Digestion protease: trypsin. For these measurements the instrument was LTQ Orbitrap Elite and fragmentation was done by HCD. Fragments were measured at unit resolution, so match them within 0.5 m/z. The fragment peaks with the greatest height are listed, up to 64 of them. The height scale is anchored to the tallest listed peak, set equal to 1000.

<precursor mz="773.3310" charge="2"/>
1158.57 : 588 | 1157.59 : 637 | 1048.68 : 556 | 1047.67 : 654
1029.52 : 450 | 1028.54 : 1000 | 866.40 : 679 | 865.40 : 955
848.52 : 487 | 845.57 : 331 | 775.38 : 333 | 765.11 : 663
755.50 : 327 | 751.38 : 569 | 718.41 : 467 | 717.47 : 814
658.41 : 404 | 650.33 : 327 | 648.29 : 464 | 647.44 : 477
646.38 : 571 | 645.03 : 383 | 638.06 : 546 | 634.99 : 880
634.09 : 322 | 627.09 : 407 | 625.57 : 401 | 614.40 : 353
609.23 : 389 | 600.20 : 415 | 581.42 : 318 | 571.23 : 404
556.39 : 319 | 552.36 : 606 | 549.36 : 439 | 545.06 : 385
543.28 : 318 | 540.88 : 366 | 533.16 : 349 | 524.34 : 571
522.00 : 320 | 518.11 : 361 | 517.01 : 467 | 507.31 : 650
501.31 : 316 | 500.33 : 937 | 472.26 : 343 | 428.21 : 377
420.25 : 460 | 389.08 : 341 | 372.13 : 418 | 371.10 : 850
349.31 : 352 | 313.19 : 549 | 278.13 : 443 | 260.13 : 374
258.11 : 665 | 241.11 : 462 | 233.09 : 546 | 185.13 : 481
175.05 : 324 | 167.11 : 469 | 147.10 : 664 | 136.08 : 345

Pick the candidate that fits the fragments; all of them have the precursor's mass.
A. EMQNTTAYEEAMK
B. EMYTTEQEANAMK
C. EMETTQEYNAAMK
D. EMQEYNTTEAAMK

It's D: EMQEYNTTEAAMK.

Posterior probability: 0.98
Peak identities: {"147.10": "y1", "278.13": "y2", "349.31": "y3", "420.25": "y4", "549.36": "y5", "650.33": "y6", "751.38": "y7", "865.40": "y8", "1028.54": "y9", "1157.59": "y10", "389.08": "b3", "260.13": "y2-H2O", "371.10": "b3-H2O", "233.09": "a2", "136.08": "immonium Y", "866.40": "y8 iso1", "1029.52": "y9 iso1", "1158.57": "y10 iso1"}